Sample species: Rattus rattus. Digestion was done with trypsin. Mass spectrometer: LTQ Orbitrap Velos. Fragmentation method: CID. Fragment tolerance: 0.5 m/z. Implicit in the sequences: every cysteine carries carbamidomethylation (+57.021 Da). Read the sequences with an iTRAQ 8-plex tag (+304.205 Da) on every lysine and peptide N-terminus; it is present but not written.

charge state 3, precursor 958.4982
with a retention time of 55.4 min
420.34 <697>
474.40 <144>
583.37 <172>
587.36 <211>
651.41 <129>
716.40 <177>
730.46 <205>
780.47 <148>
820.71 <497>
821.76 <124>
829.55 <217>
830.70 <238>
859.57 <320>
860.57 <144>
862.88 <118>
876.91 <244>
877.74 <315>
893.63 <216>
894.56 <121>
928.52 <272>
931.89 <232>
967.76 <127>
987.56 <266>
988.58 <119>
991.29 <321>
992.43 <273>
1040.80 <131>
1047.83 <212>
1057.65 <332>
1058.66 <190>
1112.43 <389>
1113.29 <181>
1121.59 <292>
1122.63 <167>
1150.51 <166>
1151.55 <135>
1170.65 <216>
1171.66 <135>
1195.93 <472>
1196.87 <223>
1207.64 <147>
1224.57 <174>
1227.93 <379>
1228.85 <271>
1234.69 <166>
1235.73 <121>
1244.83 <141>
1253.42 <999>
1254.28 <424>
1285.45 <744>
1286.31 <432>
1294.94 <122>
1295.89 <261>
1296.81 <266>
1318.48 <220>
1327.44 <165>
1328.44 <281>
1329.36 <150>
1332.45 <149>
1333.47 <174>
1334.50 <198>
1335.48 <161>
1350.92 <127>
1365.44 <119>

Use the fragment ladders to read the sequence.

For the precursor at m/z 958.4982 in charge state 3+, the neutral mass is 2872.473 Da.

y-ion series, C-terminus onward, starting at 19.018 (water plus a proton):
y 651.41: +632.39 = a gap, not read here
y 780.47: +129.06 = E
y 893.63: +113.16 = L/I
y 1121.59: +227.96 = possibly D + L/I, or E + V, or M + P, or N + N
y 1234.69: +113.10 = L/I
MH+ - last y ion: 1638.79 = a gap, not read here

The b ladder begins at 1.007 (a proton) and is read from the N-terminus:
b1 420.34: +419.33 = D with the terminal +304.21
b2 583.37: +163.03 = Y
b3 730.46: +147.09 = F
b4 859.57: +129.11 = E
b5 987.56: +127.99 = Q
b6 1150.51: +162.95 = Y
b7 1207.64: +57.13 = G

Given the precursor mass, the b ion at 1207.64 and the y ion at 1234.69 break bonds that are 432.16 apart: K(+304.21)

Together the steps give DYFEQYGKL<gap 227.96>LE<gap 632.39>, with each open stretch written as its mass. L is written for L/I.

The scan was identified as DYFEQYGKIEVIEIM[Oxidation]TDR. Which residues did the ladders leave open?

227.96 = EV (calculated 228.111)
632.39 = IM[Oxidation]TDR (calculated 632.295)
Peptide mass: 2872.478 Da (calculated).

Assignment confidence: 99%
Peak annotations: {"b1+": 420.34, "b2+": 583.37, "y5+": 651.41, "b3+": 730.46, "y6+": 780.47, "b8++": 820.71, "b4+": 859.57, "b4+ iso1": 860.57, "y12++": 862.88, "y7+": 893.63, "y7+ iso1": 894.56, "b5+": 987.56, "b5+ iso1": 988.58, "b11++": 991.29, "b12++": 1047.83, "b13++": 1112.43, "y9+": 1121.59, "b6+": 1150.51, "b6+ iso1": 1151.55, "b7+": 1207.64, "y17++": 1227.93, "y10+": 1234.69, "y10+ iso1": 1235.73}